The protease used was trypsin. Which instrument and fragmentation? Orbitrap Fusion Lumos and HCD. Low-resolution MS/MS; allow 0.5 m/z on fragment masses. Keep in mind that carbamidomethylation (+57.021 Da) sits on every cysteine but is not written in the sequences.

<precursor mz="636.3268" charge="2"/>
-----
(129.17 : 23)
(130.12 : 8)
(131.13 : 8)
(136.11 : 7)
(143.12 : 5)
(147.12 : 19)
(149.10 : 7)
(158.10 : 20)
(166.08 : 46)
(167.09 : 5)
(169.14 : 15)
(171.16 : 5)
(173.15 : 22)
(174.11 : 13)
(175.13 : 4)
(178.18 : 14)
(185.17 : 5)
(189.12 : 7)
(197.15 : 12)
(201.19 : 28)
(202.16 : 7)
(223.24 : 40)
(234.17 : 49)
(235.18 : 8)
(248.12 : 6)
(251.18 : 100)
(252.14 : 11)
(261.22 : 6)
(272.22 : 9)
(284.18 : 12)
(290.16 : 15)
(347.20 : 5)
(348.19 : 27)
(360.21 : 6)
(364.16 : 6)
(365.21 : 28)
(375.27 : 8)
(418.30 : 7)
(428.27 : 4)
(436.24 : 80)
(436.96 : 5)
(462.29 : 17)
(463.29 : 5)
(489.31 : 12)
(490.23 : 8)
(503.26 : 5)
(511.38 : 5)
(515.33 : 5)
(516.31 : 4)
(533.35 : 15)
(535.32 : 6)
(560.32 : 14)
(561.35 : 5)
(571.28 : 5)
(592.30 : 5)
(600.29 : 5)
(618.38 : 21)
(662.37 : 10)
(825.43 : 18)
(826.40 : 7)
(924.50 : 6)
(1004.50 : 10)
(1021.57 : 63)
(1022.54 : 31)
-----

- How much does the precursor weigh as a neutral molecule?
  It comes to 1270.639 Da, via (m/z − 1.00728) × 2.

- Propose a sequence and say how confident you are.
  LHPVYEASNNK (very strong)

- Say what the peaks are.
  y1 at 147.12, y2 at 261.22, y3 at 375.27, y4 at 462.29, y5 at 533.35, y6 at 662.37, y7 at 825.43, y8 at 924.50, y9 at 1021.57, y9^2 at 511.38, b2 at 251.18, b3 at 348.19, y1-H2O at 129.17, y5-H2O at 515.33, y9-NH3 at 1004.50, b5-H2O at 592.30, a2 at 223.24, immonium Y at 136.11, y4+i at 463.29, y7+i at 826.40, y9+i at 1022.54

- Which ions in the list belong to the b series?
  b2 and b3.